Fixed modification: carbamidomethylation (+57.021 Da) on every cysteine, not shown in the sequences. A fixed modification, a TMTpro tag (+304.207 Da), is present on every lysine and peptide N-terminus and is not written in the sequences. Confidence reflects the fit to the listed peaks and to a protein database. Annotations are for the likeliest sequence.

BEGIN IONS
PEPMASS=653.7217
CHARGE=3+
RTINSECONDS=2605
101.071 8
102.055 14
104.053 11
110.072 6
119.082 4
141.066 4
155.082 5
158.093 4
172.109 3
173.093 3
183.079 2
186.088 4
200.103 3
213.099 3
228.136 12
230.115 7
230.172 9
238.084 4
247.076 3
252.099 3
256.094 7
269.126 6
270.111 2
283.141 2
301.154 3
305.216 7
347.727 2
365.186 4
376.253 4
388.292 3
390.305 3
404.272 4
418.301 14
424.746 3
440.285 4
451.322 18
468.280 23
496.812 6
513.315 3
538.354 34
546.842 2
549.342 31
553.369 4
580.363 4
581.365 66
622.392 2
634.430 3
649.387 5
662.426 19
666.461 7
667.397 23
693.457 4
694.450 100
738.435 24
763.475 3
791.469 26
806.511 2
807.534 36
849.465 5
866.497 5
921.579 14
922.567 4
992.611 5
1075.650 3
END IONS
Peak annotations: y1 451.322; y2 538.354; y3 667.397; y4 738.435; y5 866.497; b1 468.280; b2 581.365; b3 694.450; b4 807.534; b5 921.579; b6 992.611; y3-H2O 649.387; y5-NH3 849.465; y5-H2O++ 424.746; b7-H2O 1075.650; a1 440.285; a2 553.369; a3 666.461; AT-H2O internal 155.082; NA-CO internal 158.093; QA-CO internal 172.109; AT internal 173.093; NA internal 186.088; QA internal 200.103; LN internal 228.136; TQ internal 230.115; ATQ-H2O internal 283.141; ATQ internal 301.154; imm(Q) 101.071; imm(E) 102.055; tag ion 305.216
Ranked matches:
1) YLILNATQAESK: 99%
PTMs: only the fixed ones; Theoretical neutral mass: 1958.1334 Da; Error: +5.0 ppm; Intensity explained: 69%; Cleavages seen: 11 of 11; Neutral mass: 1958.143 Da; Residues the ladder does not order: none

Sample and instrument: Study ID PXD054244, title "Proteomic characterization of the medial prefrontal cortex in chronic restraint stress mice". Organism of origin: Mus musculus. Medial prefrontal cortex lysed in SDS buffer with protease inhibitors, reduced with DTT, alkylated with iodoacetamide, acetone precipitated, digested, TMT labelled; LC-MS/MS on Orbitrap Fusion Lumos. Experimental condition: material: medial prefrontal cortex. Proteins were cut into peptides with trypsin. The spectra were recorded on Orbitrap Fusion Lumos.